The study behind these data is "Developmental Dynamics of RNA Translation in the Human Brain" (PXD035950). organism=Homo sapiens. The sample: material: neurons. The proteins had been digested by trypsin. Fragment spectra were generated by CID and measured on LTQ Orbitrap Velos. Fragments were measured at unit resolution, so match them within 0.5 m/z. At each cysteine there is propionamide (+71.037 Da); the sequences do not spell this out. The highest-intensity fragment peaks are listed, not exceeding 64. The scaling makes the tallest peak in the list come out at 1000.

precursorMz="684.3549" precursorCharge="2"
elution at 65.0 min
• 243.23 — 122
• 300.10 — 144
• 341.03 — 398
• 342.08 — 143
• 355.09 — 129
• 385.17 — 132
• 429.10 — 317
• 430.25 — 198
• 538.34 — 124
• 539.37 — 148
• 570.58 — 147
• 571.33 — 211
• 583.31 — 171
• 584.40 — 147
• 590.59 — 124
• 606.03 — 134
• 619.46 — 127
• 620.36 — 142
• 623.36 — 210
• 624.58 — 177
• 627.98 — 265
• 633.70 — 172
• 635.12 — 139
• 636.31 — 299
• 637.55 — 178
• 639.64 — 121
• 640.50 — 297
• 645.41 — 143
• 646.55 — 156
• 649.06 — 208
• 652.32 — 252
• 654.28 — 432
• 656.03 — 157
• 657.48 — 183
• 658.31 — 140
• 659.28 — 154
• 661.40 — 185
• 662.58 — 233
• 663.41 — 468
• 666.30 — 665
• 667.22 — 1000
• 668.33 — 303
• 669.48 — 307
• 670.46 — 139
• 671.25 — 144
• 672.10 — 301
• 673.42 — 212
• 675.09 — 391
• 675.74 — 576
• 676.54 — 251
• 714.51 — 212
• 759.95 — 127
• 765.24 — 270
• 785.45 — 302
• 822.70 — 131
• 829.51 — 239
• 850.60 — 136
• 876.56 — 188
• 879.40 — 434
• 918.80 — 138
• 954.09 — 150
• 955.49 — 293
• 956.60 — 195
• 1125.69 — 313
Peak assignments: 785.45 = y7; 955.49 = y9; 1125.69 = y11; 627.98 = y12^2; 243.23 = b2; 300.10 = b3; 652.32 = b7-H2O; 583.31 = y5 or b6; 675.74 = precursor-H2O^2; 956.60 = y9 isotope
Candidate: LEGLGLSDTATYK
How sure: 0.95
Calculated monoisotopic mass: 1366.6980 Da
Matched intensity: 17%
Bonds covered: 5 of 12
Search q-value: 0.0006
Protein's organism: Homo sapiens
Observed mass: 1366.695 Da
Cleavage: one end was not made by the enzyme